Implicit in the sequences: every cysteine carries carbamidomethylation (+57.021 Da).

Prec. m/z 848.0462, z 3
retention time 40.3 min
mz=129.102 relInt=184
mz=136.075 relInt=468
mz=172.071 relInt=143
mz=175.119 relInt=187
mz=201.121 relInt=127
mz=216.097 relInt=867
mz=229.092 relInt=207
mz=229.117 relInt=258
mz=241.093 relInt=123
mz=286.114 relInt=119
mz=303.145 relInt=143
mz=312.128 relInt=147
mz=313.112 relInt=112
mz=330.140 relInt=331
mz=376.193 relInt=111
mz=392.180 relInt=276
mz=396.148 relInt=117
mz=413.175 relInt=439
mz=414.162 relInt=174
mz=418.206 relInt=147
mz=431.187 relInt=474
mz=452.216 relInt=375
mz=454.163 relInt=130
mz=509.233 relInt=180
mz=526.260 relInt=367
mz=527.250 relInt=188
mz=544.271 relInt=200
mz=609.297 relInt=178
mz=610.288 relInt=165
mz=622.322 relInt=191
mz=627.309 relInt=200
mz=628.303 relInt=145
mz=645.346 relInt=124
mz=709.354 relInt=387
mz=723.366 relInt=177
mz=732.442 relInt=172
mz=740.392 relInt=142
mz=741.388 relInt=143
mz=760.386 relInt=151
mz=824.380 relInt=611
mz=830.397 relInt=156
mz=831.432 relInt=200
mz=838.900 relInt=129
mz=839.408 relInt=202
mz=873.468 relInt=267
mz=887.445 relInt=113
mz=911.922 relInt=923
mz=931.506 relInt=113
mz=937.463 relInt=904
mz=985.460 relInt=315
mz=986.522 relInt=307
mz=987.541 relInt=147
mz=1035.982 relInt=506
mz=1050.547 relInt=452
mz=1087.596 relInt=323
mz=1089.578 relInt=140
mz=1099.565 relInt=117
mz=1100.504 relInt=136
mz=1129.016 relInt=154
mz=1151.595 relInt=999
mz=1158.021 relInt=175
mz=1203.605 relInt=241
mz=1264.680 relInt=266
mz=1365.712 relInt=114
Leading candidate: GGGGGGETFPERPDEPDCIYYLR
Chance of being right: 90%
Also possible: none close
Formula: C110H160N30O38S | Calculated mass: 2541.1231 Da | Error: -2.5 ppm | Explained intensity: 20% | Bonds covered: 9 of 22 | Stretches of unproven order: P10-D17, C18-L22
Fragment matches: 175.12 y1 +R | 887.45 y6 | 911.92 y14^2+ | 985.46 y15^2+ +F | 1035.98 y16^2+ +T | 1100.50 y17^2+ +E | 1129.02 y18^2+ +G | 172.07 b3 +GGG | 229.09 b4 +G | 286.11 b5 +G | 454.16 b7-H2O | 136.08 imm Y
Another precursor seems to contribute: TNNTLTIIDSGIGM(ox)TK (2+, m/z 847.94): 216.10 b2 | 330.14 b3 | 431.19 b4 | 452.22 y4 | 544.27 b5 | 622.32 y6 | 709.35 y7 | 824.38 y8 | 937.46 y9 | 1050.55 y10 | 1151.60 y11 | 1264.68 y12

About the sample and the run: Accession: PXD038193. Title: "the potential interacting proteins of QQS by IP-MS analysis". Sample: Arabidopsis thaliana. Sample conditions: material: anthers; time: flower stage 12-15; genotype: QQS overexpression (35S:QQS-GFP); extract: anti-GFP immunoprecipitation. The protease here was trypsin. The spectra come from LTQ, and fragmentation was by HCD.